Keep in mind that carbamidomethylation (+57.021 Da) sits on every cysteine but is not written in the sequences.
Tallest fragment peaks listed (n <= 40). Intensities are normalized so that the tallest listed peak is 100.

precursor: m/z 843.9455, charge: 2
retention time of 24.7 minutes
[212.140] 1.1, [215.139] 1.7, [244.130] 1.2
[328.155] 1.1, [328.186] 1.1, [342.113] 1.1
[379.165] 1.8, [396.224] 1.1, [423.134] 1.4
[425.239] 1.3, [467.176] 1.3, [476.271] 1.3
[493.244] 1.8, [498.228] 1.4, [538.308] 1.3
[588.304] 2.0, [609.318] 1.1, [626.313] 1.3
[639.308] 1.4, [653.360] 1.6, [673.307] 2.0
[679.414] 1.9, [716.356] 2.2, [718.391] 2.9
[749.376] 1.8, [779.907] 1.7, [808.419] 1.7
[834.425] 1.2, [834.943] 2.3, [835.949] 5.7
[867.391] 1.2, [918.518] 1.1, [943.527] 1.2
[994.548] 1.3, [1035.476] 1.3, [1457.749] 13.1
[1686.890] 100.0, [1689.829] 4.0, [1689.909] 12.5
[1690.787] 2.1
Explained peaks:
476.271  y4
718.391  y6 +LE
1457.749  y12
779.907  y13(2+) +T
212.140  b2-H2O
834.943  parent-H2O(2+)
1686.890  parent
Peptide call: KTPEVWDILEEVTK 90%
Modifications: none; Formula: C77H123N17O25; Calculated monoisotopic mass: 1685.8876 Da; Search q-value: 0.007; Taxon: Akkermansia muciniphila; Neutral mass: 1685.876 Da

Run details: This one is from Akkermansia muciniphila ATCC BAA-835. Recorded for this sample: strain: ATCC BAA-835; treatment: monoculture; medium: BHI base medium; material: cell pellet; time: 24 h. Protease: trypsin. Source instrument: timsTOF Pro.